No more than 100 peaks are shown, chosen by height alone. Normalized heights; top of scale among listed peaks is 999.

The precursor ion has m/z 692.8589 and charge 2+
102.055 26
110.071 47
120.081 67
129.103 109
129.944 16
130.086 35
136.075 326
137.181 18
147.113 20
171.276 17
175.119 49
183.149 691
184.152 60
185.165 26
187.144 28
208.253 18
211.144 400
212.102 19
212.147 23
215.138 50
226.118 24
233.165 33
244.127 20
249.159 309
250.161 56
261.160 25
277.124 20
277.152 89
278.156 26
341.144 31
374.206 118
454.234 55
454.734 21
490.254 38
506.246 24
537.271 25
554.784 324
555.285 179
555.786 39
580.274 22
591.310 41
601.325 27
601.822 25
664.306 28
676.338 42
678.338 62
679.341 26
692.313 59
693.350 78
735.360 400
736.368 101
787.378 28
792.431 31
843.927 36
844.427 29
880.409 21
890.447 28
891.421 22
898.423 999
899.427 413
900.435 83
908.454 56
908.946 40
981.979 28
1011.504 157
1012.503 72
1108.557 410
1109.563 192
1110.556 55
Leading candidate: YLPIYGSSELSR
Chance of being right: 0.99
Calculated monoisotopic mass: 1383.7034 Da | Precursor mass error: -0.1 ppm | Explained intensity: 80% | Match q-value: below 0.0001 | Neutral mass: 1383.703 Da
Identified fragments:
mz,ion
175.12,y1
591.31,y5
678.34,y6
735.36,y7
898.42,y8
1011.50,y9
1108.56,y10
554.78,y10++
277.15,b2
374.21,b3
880.41,y8-H2O
249.16,a2
183.15,internal LP-CO
211.14,internal LP
102.06,imm. E
136.08,imm. Y
184.15,internal LP-CO 13C
212.15,internal LP 13C
250.16,a2 13C
278.16,b2 13C
555.29,y10++ 13C
555.79,y10++ 13C2
679.34,y6 13C
736.37,y7 13C
899.43,y8 13C
900.44,y8 13C2
1012.50,y9 13C
1109.56,y10 13C

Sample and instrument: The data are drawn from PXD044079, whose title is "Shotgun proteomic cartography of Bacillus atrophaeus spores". The sample under study is from Bacillus atrophaeus ATCC 9372. For digestion, trypsin was used. Instrument used: Q Exactive HF.